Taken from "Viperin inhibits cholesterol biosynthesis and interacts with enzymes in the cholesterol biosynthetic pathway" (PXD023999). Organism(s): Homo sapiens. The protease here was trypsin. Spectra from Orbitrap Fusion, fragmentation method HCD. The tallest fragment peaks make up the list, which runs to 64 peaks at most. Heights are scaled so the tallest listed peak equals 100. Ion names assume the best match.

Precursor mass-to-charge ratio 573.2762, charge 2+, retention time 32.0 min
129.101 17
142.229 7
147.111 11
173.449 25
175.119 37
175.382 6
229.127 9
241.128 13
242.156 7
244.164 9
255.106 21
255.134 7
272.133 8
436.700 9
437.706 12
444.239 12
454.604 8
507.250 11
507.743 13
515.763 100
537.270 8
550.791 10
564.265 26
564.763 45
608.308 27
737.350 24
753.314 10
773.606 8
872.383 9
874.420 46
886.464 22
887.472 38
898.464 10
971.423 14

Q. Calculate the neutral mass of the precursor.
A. Using (m/z − 1.00728) × 2, the mass is 1144.538 Da.

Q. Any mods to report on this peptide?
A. Negative.

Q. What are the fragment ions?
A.
y1	175.12
y5	537.27
y6	608.31
y7	737.35
y8	874.42
y8 2+	437.71
y9 2+	515.76
b2	272.13
b7	753.31
b9	971.42
y2-NH3	229.13
y9-NH3 2+	507.25
b2-NH3	255.11
parent-H2O 2+	564.27
parent-NH3 2+	564.76

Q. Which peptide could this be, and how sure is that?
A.
1. DRHEASGFAR [almost certain, 99%]

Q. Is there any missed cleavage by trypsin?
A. Missed cleavage count: 1; located after R2.

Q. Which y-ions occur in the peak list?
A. y1, y5, y6, y7, y8 and y9.

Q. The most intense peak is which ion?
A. The peak at m/z 515.763 is y9 2+: the last 9 residues (RHEASGFAR), charge 2+.

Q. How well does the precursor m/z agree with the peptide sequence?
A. Referenced to the computed m/z of 573.2760, the error is +0.4 ppm.